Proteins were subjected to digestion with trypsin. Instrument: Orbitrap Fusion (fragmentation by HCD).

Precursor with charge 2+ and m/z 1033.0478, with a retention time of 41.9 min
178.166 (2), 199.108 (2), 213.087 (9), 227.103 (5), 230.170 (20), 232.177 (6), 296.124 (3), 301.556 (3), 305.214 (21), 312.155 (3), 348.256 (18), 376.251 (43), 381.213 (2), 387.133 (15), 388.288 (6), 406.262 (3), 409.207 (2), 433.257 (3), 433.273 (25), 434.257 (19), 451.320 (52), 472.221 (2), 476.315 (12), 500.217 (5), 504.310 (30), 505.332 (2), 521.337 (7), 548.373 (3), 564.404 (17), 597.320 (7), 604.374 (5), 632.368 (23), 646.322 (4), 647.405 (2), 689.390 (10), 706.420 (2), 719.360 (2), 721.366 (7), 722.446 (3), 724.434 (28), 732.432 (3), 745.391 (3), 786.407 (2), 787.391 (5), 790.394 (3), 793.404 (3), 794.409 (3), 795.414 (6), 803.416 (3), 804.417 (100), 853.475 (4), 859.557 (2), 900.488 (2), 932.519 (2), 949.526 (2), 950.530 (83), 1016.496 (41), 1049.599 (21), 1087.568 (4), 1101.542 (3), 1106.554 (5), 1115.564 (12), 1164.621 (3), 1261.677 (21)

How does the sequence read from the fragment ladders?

Precursor neutral mass is 2064.081 Da (m/z 1033.0478, charge state 2+).

From a start of water plus a proton (19.018), the y ions read from the C-terminal end:
y1 451.320: +432.302 = K(+304.21)
y2 564.404: +113.084 = L/I
y3 724.434: +160.030 = C(+57.02)
y4 853.475: +129.041 = E
y5 950.530: +97.055 = P
y6 1049.599: +99.069 = V
y7 1164.621: +115.022 = D
y8 1261.677: +97.056 = P
Difference between MH+ and the last y ion: 803.41 = a gap, not read here

Stepping through the b ions from the N-terminus, beginning from a proton (1.007):
b1 376.251: +375.244 = A with the terminal +304.21
b2 433.273: +57.022 = G
b3 504.310: +71.037 = A
b4 632.368: +128.058 = Q
b5 689.390: +57.022 = G
b6 804.417: +115.027 = D
b8 1016.496: +212.079 = a mass that would fit D + P
b9 1115.564: +99.068 = V

We match the spectrum to [TMTpro]-AGAQGDPDVPEC[Carbamidomethyl]LK[TMTpro], calculated mass 2064.081 Da. The ladders do not distinguish L from I.

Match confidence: very strong
Fragment annotation: 199.108 (int PE-CO) | 213.087 (int DP) | 227.103 (int PE) | 305.214 (intact tag) | 312.155 (int PDV) | 348.256 (a1) | 376.251 (b1) | 387.133 (int PEC[Carbamidomethyl]) | 409.207 (int PDVP) | 433.273 (b2) | 451.320 (y1) | 476.315 (a3) | 500.217 (int PEC[Carbamidomethyl]L) | 504.310 (b3) | 564.404 (y2) | 604.374 (a4) | 632.368 (b4) | 689.390 (b5) | 706.420 (y3-H2O) | 724.434 (y3) | 786.407 (b6-H2O) | 787.391 (b6-NH3) | 804.417 (b6) | 853.475 (y4) | 932.519 (y5-H2O) | 950.530 (y5) | 1016.496 (b8) | 1049.599 (y6) | 1087.568 (a9) | 1115.564 (b9) | 1164.621 (y7) | 1261.677 (y8)